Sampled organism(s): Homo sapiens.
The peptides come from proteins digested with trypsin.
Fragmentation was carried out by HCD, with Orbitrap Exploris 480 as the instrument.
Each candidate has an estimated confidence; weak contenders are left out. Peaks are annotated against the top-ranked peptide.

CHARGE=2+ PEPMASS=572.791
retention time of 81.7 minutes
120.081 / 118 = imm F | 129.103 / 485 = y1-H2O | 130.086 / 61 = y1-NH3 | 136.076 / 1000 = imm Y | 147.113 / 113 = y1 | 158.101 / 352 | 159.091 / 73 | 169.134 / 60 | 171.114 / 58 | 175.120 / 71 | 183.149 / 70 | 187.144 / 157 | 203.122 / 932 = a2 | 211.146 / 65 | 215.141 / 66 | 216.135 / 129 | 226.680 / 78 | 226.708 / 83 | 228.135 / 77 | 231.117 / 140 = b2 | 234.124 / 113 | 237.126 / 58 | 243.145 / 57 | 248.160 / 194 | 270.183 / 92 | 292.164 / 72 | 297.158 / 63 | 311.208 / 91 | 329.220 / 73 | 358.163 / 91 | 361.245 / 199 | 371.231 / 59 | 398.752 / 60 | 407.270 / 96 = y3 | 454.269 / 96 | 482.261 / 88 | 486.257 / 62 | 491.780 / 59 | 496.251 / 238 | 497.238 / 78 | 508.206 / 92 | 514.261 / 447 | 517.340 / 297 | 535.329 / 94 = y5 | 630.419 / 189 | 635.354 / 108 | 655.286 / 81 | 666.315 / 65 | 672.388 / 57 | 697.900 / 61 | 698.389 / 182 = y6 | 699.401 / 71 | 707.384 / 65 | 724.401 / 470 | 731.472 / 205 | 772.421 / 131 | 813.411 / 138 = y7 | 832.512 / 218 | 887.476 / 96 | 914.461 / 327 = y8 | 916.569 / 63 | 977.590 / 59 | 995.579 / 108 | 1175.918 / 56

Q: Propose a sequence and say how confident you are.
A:
1) MVTDYGAFIK (confidence 99%)
Looks chimeric with: KNPSSPLYTTLGVITK [z=3] - b2 243.145, y2 248.160, y3 361.245, b5 514.261, y5 517.340, y6 630.419, b7 724.401, y7 731.472, y8 832.512, y9 995.579